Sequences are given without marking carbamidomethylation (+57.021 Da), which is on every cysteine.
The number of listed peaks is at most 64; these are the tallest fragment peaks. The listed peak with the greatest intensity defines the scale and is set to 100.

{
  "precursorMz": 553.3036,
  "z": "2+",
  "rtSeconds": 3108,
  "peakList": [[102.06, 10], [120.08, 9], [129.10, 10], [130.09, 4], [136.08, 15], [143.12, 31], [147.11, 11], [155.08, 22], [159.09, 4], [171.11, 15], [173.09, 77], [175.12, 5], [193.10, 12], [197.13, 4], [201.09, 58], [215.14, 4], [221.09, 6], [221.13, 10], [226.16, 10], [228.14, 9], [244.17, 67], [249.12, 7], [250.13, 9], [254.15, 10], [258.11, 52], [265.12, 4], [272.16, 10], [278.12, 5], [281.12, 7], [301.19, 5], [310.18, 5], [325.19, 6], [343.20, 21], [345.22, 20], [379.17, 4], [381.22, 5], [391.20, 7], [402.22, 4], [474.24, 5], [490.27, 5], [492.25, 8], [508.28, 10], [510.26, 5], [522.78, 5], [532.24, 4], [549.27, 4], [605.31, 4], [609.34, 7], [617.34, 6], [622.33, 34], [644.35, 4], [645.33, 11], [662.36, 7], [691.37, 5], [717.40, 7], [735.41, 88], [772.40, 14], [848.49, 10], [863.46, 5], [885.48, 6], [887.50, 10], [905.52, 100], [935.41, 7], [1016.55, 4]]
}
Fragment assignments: y1 +K at 147.11, y2 +P at 244.17, y3 +T at 345.22, y4 +Y at 508.28, y5 +N at 622.33, y6 +L at 735.41, y7 +I at 848.49, y8 +G at 905.52, b2 +AE at 201.09, b3 +G at 258.11, y1-H2O at 129.10, y1-NH3 at 130.09, y2-H2O at 226.16, y4-H2O at 490.27, y6-H2O at 717.40, y8-H2O at 887.50, y9-H2O at 1016.55, a2 at 173.09, int GI-CO at 143.12, int GI at 171.11, int LN at 228.14, int YT at 265.12, int NY at 278.12, int NYT at 379.17, int LNY at 391.20, int LNYT at 492.25, immonium E at 102.06, immonium Y at 136.08
Candidates: {"AEGILNYTPK": "99%"}
Modifications: none
Molecular formula: C50H80N12O16
Precursor mass error: +10.1 ppm
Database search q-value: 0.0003
Stretches of unproven order: A1-E2

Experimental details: The enzyme used for digestion was trypsin. Fragmentation by HCD; spectra measured on Orbitrap Fusion Lumos.